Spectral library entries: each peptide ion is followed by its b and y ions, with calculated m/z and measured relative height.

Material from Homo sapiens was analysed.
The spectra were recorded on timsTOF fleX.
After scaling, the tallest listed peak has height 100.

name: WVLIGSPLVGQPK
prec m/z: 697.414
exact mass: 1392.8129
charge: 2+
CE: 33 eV
244.166,30 = y2 | 286.155,32 = b2 | 399.239,32 = b3 | 429.246,52 = y4
512.323,51 = b4 | 528.314,20 = y5 | 569.345,18 = b5 | 641.398,17 = y6
656.377,32 = b6 | 738.451,32 = y7 | 825.483,43 = y8 | 882.504,97 = y9
965.582,13 = b9 | 995.588,100 = y10 | 1108.672,40 = y11 | 1150.662,19 = b11
1207.741,19 = y12

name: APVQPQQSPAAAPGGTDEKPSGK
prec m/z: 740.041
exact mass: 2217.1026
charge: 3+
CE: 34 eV
388.219,54 = y4 | 396.224,28 = b4 | 536.767,100 = y11^2 | 572.286,56 = y12^2
621.336,44 = b6 | 645.357,40 = y6 | 749.394,37 = b7 | 760.384,21 = y7
836.426,36 = b8 | 861.431,26 = y8 | 911.950,53 = y19^2 | 918.453,53 = y9
975.474,88 = y10 | 1072.527,85 = y11 | 1075.553,8 = b11 | 1143.564,42 = y12
1146.590,23 = b12 | 1300.664,19 = b14

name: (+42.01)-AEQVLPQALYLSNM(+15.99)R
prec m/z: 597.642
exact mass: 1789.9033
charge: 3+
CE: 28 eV
322.154,56 = y2 | 371.156,50 = b3 | 436.197,17 = y3 | 470.225,54 = b4
523.229,55 = y4 | 583.309,79 = b5 | 604.808,51 = y10^2 | 636.313,98 = y5
661.350,100 = y11^2 | 710.884,47 = y12^2 | 774.914,78 = y13^2 | 799.377,60 = y6
808.420,14 = b7 | 879.457,27 = b8 | 912.461,25 = y7 | 983.498,17 = y8
1208.609,28 = y10

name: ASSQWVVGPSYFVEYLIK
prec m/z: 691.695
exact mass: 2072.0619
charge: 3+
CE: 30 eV
373.281,34 = y3 | 374.167,36 = b4 | 536.344,38 = y4 | 537.797,29 = y8^2
560.246,30 = b5 | 629.840,57 = y10^2 | 658.350,100 = y11^2 | 659.315,33 = b6
665.387,50 = y5 | 707.884,19 = y12^2 | 758.383,44 = b7 | 764.455,94 = y6
815.405,62 = b8 | 850.458,28 = y14^2 | 911.524,49 = y7 | 999.489,16 = b10
1001.520,4 = y17^2 | 1074.587,8 = y8 | 1161.619,30 = y9 | 1258.672,5 = y10
1315.693,27 = y11

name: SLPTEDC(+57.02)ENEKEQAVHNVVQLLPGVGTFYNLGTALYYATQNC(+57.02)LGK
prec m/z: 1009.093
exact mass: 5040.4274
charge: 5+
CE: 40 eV
298.176,28 = b3 | 317.218,56 = y3 | 399.224,44 = b4 | 477.249,65 = y4
591.292,34 = y5 | 609.285,76 = y10^2 | 643.293,29 = b6 | 665.827,62 = y11^2
701.345,37 = y12^2 | 719.350,65 = y6 | 751.869,59 = y13^2 | 780.380,58 = y14^2
820.398,32 = y7 | 891.435,93 = y8 | 975.475,32 = y17^2 | 991.431,33 = b17^2
1054.499,30 = y9 | 1090.500,36 = b19^2 | 1128.044,36 = y20^2 | 1154.529,37 = b20^2
1177.578,48 = y21^2 | 1206.089,52 = y22^2 | 1211.071,21 = b21^2 | 1217.562,14 = y10
1254.615,56 = y23^2 | 1267.613,100 = b22^2 | 1330.646,6 = y11 | 1394.185,35 = b25^2
1473.219,50 = b27^2

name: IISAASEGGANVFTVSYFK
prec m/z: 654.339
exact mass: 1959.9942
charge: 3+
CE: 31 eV
227.175,61 = b2 | 294.181,20 = y2 | 457.245,68 = y3 | 543.314,11 = b6
544.277,36 = y4 | 643.345,63 = y5 | 709.851,38 = y13^2 | 729.378,42 = b8
744.393,100 = y6 | 786.399,38 = b9 | 857.436,16 = b10 | 867.920,50 = y17^2
891.461,60 = y7 | 971.479,36 = b11 | 990.529,53 = y8 | 1070.548,17 = b12
1104.572,18 = y9 | 1175.609,62 = y10 | 1232.631,39 = y11 | 1289.652,21 = y12
1418.695,32 = y13

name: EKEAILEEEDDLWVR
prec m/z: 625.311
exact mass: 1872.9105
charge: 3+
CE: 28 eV
407.221,49 = b7^2 | 458.225,36 = b4 | 460.267,35 = y3 | 531.249,100 = y8^2
571.309,25 = b5 | 652.312,48 = y10^2 | 800.872,31 = b13^2 | 803.405,27 = y6
932.447,5 = y7 | 942.478,22 = b8 | 1061.490,26 = y8

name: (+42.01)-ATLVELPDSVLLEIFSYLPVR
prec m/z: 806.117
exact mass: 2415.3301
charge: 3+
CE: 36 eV
328.187,52 = b3 | 371.240,41 = y3 | 427.255,100 = b4 | 484.324,27 = y4
556.298,46 = b5 | 562.311,35 = y9^2 | 647.388,23 = y5 | 669.382,63 = b6
734.420,47 = y6 | 766.435,24 = b7 | 874.485,32 = y15^2 | 881.461,41 = b8
881.488,60 = y7 | 931.027,21 = y16^2 | 994.572,12 = y8 | 995.548,38 = y17^2
1045.083,31 = y18^2 | 1101.625,24 = y19^2 | 1123.615,24 = y9 | 1236.699,31 = y10
1349.783,5 = y11 | 1448.851,20 = y12

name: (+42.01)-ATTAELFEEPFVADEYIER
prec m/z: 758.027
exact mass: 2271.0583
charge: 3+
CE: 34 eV
316.150,55 = b3 | 387.187,76 = b4 | 417.246,37 = y3 | 516.230,54 = b5
580.309,36 = y4 | 619.806,100 = y10^2 | 629.314,37 = b6 | 709.352,83 = y5
776.383,32 = b7 | 822.383,55 = y13^2 | 824.378,61 = y6 | 878.925,33 = y14^2
895.416,50 = y7 | 905.425,41 = b8 | 994.484,7 = y8 | 1034.468,37 = b9
1141.552,7 = y9 | 1238.605,45 = y10 | 1367.648,40 = y11

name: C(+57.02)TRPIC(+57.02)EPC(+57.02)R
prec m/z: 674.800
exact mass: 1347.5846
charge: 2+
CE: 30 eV
418.187,100 = b3 | 432.202,9 = y3 | 561.245,40 = y4 | 628.324,33 = b5
788.354,27 = b6 | 834.360,21 = y6 | 917.397,34 = b7 | 931.412,75 = y7
1174.480,30 = b9

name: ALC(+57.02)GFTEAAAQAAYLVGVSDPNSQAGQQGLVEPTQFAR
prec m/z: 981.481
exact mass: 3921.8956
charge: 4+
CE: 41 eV
345.159,52 = b3 | 393.224,63 = y3 | 549.249,25 = b5 | 559.304,18 = y10^2
650.297,38 = b6 | 687.362,72 = y12^2 | 715.873,73 = y13^2 | 719.383,81 = y6
751.392,88 = y14^2 | 779.339,34 = b7 | 848.426,41 = y7 | 850.376,54 = b8
915.958,50 = y17^2 | 921.413,50 = b9 | 947.495,76 = y8 | 964.485,62 = y18^2
1021.998,60 = y19^2 | 1065.514,44 = y20^2 | 1115.048,55 = y21^2 | 1117.600,56 = y10
1143.559,100 = y22^2 | 1191.546,42 = b12 | 1193.093,63 = y23^2 | 1245.659,30 = y11
1262.583,21 = b13 | 1331.167,52 = y25^2 | 1425.647,41 = b14 | 1430.739,44 = y13

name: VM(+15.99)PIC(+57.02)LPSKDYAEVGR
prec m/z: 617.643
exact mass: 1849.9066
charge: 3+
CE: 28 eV
247.111,41 = b2 | 331.209,41 = y3 | 512.757,37 = y9^2 | 531.289,30 = y5
561.283,58 = y10^2 | 697.840,34 = y12^2 | 754.382,40 = y13^2 | 802.909,100 = y14^2
809.379,32 = y7 | 810.394,13 = b14^2 | 1024.506,9 = y9 | 1121.559,13 = y10